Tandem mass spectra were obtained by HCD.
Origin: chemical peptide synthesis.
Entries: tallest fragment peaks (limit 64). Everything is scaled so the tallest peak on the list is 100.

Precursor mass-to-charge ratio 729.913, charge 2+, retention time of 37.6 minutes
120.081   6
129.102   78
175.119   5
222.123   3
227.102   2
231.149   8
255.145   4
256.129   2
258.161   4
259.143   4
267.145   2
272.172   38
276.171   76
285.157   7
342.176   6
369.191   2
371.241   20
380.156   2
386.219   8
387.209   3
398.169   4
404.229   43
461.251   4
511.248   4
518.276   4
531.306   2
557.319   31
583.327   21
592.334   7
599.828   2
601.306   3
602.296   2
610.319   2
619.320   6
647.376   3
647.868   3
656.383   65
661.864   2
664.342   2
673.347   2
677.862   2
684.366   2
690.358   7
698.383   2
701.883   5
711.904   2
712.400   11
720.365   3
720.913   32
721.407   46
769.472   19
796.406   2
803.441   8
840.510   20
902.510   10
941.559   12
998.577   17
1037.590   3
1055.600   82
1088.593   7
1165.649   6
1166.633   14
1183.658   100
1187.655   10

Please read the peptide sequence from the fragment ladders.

The precursor is at m/z 729.913, its charge is 2+, and its neutral mass is 1457.811 Da.

From a start of water plus a proton (19.018), the y ions read from the C-terminal end:
y1 175.119: +156.101 = R
y2 272.172: +97.053 = P
y3 371.241: +99.069 = V
y4 557.319: +186.078 = W
y5 656.383: +99.064 = V
y6 769.472: +113.089 = L/I
y7 840.510: +71.038 = A
y8 941.559: +101.049 = T
y9 998.577: +57.018 = G
y10 1055.600: +57.023 = G
y11 1183.658: +128.058 = Q
Taking the last y ion from MH+ leaves 275.16 = possibly F + K

b ions in order from the N-terminus, measured from a proton (1.007):
b2 276.171: +275.164 = possibly F + K
b3 404.229: +128.058 = Q
b4 461.251: +57.022 = G
b5 518.276: +57.025 = G
b6 619.320: +101.044 = T
b7 690.358: +71.038 = A
b8 803.441: +113.083 = L/I
b9 902.510: +99.069 = V
b10 1088.593: +186.083 = W
b11 1187.655: +99.062 = V
Step from the last b ion to MH+ less water: 253.15 = possibly P + R

That gives <gap 275.164>QGGTALVWVPR; these steps do not settle the rest. L is written for L/I.

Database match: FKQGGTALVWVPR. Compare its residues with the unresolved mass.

275.164 = FK (calculated 275.163)
Calculated mass 1457.814 Da; observed 1457.811 Da.

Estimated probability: 99%
Peak assignments:
175.119 → y1
272.172 → y2
371.241 → y3
557.319 → y4
656.383 → y5
769.472 → y6
840.510 → y7
941.559 → y8
998.577 → y9
1055.600 → y10
1183.658 → y11
592.334 → y11 2+
276.171 → b2
404.229 → b3
461.251 → b4
518.276 → b5
619.320 → b6
690.358 → b7
803.441 → b8
902.510 → b9
1088.593 → b10
1187.655 → b11
255.145 → y2-NH3
1037.590 → y10-H2O
1165.649 → y11-H2O
1166.633 → y11-NH3
583.327 → y11-H2O 2+
647.376 → y12-H2O 2+
647.868 → y12-NH3 2+
258.161 → b2-H2O
259.143 → b2-NH3
386.219 → b3-H2O
601.306 → b6-H2O
602.296 → b6-NH3
720.913 → precursor-H2O 2+
721.407 → precursor-NH3 2+
120.081 → imm(F)